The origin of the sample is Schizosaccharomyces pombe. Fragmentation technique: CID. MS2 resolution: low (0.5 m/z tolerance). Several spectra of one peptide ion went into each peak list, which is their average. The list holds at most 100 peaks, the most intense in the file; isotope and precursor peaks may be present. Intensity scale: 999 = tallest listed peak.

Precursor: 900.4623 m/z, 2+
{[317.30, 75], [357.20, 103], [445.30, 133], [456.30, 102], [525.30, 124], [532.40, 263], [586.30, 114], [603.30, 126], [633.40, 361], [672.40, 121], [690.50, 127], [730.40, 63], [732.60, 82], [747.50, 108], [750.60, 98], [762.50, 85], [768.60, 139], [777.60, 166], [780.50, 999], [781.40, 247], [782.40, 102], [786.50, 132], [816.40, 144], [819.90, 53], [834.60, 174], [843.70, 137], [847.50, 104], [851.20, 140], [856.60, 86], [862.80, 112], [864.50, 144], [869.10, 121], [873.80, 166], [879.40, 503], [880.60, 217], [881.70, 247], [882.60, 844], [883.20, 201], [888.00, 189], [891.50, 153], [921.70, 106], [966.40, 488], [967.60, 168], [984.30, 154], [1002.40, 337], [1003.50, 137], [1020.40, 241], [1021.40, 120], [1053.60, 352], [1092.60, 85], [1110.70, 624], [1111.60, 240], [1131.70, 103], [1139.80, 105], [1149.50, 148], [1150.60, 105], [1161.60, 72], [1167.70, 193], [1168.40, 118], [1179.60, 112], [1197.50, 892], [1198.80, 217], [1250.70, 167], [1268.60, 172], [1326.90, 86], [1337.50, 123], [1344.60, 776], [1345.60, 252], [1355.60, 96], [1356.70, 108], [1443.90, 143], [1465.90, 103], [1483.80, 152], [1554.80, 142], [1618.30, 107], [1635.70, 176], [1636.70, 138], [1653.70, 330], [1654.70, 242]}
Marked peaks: y3 = 317.30, y4 = 445.30, y5 = 532.40, y6 = 633.40, y7 = 780.50, y8 = 879.40, y9 = 966.40, y10 = 1053.60, y11 = 1110.70, y12 = 1197.50, y13 = 1344.60, y14 = 1443.90, y15++ = 786.50, b3 = 357.20, b4 = 456.30, b5 = 603.30, b6 = 690.50, b7 = 747.50, b8 = 834.60, b10 = 1020.40, b11 = 1167.70, b12 = 1268.60, b13 = 1355.60, b14 = 1483.80, b15 = 1554.80, b16 = 1653.70, y7-H2O = 762.50, y11-H2O = 1092.60, y12-H2O = 1179.60, b5-NH3 = 586.30, b6-H2O = 672.40, b7-NH3 = 730.40, b8-H2O = 816.40, b10-H2O = 1002.40, b11-H2O = 1149.50, b12-H2O = 1250.70, b16-H2O = 1635.70, precursor-H2O++ = 891.50, y7 isotope = 781.40, y8 isotope = 880.60, y9 isotope = 967.60, b10 isotope = 1021.40, y11 isotope = 1111.60, y13 isotope = 1345.60, b16-H2O isotope = 1636.70, b16 isotope = 1654.70
Call: IDQVFSGSSVFTSQAVK (confidence 0.99)
Mods: none
Taxon: Schizosaccharomyces pombe